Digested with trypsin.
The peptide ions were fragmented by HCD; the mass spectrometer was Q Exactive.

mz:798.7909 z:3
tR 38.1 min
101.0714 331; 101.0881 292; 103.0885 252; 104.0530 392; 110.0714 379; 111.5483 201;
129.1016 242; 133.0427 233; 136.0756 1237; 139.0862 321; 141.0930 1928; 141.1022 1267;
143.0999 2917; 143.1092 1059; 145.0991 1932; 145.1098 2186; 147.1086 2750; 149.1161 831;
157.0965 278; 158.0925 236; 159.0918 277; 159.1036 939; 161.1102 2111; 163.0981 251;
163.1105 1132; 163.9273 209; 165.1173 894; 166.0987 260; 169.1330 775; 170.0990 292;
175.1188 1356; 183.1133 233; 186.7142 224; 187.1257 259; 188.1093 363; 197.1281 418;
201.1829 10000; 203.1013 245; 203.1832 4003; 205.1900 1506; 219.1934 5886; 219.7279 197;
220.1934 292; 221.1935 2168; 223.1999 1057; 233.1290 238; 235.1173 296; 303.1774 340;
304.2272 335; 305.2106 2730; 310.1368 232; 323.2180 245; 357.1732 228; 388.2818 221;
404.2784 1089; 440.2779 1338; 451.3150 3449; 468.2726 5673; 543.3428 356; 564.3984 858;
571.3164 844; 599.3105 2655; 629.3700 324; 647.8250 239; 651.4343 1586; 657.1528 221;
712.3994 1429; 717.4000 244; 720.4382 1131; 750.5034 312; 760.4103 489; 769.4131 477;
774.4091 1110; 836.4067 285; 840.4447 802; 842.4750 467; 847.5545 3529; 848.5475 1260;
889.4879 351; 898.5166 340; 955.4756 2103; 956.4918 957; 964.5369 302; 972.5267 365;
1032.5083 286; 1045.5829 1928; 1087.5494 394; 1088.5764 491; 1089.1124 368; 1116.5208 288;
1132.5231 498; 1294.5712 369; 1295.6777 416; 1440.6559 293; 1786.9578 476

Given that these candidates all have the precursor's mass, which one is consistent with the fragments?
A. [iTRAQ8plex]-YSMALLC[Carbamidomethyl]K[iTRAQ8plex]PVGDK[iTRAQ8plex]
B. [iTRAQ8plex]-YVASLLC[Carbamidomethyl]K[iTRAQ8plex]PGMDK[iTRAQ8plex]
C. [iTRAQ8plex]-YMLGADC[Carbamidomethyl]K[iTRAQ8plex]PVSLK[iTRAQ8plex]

Option C. b and y ions with a match: 3 for A, 3 for B and 15 for C.

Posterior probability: 0.99
Peak assignments:
  451.32 y1
  564.40 y2
  651.43 y3
  750.50 y4
  847.55 y5
  720.44 y7++
  898.52 y11++
  468.27 b1
  599.31 b2
  712.40 b3
  769.41 b4
  840.44 b5
  955.48 b6
  774.41 b8++
  972.53 b12++
  440.28 a1
  571.32 a2
  357.17 internal LGAD
  104.05 immonium M
  133.04 immonium C(cam)
  136.08 immonium Y
  305.21 intact tag